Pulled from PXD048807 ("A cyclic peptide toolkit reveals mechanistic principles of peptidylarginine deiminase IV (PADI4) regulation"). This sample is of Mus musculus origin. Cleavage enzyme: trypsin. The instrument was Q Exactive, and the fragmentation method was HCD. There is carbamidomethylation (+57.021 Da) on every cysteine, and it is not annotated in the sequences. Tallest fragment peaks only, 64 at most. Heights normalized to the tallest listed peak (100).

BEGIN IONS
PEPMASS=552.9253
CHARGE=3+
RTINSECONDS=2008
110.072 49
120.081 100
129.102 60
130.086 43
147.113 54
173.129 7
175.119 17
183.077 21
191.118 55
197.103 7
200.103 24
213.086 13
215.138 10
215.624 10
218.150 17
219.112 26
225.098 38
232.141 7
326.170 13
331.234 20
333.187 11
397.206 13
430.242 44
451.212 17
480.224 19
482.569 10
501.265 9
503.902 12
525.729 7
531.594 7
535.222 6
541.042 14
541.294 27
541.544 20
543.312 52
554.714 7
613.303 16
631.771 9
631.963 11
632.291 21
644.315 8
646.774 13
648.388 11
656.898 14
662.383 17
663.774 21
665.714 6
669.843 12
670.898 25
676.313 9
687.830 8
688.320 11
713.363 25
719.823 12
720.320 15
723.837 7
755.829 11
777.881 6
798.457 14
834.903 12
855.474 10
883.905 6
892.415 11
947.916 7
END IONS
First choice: FASHCLM(+15.99)NHPDLAK - probable
Formula: C71H109N21O21S2
Error: -0.5 ppm
Share of listed intensity explained: 53%
Backbone bonds with an ion: 7 of 13
Neutral mass: 1655.754 Da
Peak assignments:
- 110.07: immonium H
- 120.08: immonium F
- 129.10: y(1)-H2O
- 130.09: y(1)-NH3
- 147.11: y(1)
- 191.12: a(2)
- 218.15: y(2)
- 219.11: b(2)
- 326.17: internal PDL
- 331.23: y(3)
- 397.21: internal PDLA
- 451.21: y(11)+++
- 480.22: y(12)+++
- 503.90: y(13)+++
- 531.59: parent-CH4SO+++
- 543.31: y(5)
- 644.32: y(11)-CH4SO++
- 663.77: b(11)++
- 676.31: y(11)++
- 687.83: y(12)-CH4SO++
- 719.82: y(12)++
- 720.32: b(12)++
- 755.83: b(13)++